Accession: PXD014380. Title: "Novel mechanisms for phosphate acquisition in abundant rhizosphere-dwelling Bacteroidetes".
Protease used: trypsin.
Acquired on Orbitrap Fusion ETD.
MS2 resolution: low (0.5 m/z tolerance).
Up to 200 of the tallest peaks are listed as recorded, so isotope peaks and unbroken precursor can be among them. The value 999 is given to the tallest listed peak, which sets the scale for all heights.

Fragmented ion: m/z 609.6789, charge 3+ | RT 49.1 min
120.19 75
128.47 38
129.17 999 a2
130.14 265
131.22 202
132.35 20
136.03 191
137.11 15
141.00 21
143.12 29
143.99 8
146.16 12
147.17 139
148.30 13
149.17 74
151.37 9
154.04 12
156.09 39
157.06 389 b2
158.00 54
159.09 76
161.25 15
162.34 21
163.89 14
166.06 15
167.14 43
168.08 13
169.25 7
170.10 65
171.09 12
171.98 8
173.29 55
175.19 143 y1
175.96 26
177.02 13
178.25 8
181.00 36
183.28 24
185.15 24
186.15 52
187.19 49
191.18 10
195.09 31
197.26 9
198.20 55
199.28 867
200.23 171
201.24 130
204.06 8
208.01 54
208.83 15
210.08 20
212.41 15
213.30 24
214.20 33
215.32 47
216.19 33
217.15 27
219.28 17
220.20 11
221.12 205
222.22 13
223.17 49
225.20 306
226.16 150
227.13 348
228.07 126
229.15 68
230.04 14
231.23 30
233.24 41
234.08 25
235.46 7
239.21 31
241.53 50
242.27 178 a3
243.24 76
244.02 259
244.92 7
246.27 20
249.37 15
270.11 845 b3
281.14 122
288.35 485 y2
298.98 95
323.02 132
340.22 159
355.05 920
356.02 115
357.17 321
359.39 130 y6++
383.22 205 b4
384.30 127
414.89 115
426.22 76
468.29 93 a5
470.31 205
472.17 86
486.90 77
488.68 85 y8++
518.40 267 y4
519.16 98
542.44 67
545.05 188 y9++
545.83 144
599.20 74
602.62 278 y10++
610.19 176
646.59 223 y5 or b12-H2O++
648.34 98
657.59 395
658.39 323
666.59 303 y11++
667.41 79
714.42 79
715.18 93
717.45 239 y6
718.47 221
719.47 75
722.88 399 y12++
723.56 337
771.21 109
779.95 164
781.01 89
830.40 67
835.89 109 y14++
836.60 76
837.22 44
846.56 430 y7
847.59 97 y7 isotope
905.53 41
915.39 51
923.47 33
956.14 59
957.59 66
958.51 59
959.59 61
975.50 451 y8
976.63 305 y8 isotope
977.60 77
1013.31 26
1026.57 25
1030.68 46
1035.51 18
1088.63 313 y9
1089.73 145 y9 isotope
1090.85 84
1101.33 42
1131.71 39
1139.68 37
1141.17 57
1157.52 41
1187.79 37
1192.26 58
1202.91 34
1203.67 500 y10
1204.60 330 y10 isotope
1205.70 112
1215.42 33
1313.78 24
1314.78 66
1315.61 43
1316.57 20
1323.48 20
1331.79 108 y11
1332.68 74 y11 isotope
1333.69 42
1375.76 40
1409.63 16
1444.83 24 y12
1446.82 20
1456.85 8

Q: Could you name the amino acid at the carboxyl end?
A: R, arginine.

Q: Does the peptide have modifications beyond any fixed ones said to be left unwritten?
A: Negative.

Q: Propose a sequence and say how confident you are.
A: GVLIIQDLEEAKTELR (99%)